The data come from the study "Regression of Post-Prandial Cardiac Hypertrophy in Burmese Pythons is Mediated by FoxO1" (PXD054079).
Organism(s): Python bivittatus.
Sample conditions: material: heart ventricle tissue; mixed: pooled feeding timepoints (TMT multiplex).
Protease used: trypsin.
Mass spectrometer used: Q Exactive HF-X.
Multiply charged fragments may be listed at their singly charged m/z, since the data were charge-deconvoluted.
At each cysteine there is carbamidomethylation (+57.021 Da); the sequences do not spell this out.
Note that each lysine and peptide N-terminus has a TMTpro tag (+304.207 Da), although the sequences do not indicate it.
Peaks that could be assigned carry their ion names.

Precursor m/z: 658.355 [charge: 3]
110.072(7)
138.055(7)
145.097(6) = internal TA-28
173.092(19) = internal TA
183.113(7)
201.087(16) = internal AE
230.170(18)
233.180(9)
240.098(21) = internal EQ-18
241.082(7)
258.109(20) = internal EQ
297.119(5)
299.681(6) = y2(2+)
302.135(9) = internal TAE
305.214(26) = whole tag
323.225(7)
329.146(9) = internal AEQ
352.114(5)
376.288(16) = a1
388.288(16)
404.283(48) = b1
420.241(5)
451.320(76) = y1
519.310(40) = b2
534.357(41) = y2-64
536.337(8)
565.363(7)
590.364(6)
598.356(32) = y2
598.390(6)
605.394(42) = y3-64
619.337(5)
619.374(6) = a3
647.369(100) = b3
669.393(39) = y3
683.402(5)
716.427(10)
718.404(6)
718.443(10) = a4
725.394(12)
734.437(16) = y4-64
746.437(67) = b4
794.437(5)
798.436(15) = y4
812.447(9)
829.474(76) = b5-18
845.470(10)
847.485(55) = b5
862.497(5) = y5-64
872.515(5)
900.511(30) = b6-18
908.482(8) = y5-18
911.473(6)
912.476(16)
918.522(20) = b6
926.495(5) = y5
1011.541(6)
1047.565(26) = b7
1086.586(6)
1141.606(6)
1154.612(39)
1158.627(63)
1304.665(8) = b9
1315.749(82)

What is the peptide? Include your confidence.
VDQVTAEQEAM[Oxidation]K (secure)

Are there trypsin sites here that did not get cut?
No missed sites.